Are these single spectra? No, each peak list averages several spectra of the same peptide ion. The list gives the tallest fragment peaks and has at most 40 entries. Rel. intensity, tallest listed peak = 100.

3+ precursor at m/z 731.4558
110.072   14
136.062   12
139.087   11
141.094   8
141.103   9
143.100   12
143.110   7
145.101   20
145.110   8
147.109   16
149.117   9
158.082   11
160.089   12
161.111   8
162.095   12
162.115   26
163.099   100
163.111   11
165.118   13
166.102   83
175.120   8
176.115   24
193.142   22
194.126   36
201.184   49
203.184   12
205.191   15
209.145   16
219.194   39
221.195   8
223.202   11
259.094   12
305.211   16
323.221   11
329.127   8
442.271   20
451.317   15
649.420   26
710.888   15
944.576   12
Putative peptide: [iTRAQ8plex]-HLGVEASLK[iTRAQ8plex]PTK[iTRAQ8plex] (very likely, 90%)
Mods: an iTRAQ 8-plex tag on the N-terminus, an iTRAQ 8-plex tag on K9 and an iTRAQ 8-plex tag on K12 | Elemental formula: C78[13C]21H170N25[15N]3O26 | Calculated mass: 2191.3457 Da | Protein match: L-cystine-binding protein TcyJ (tcyJ, P0AEM9) | Species: Escherichia coli
Marked peaks:
- 110.072: imm. H
- 305.211: intact tag
- 442.271: b1+
- 451.317: y1+
- 649.420: y3+

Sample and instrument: Biological source: Escherichia coli. For these spectra the fragmentation method was HCD.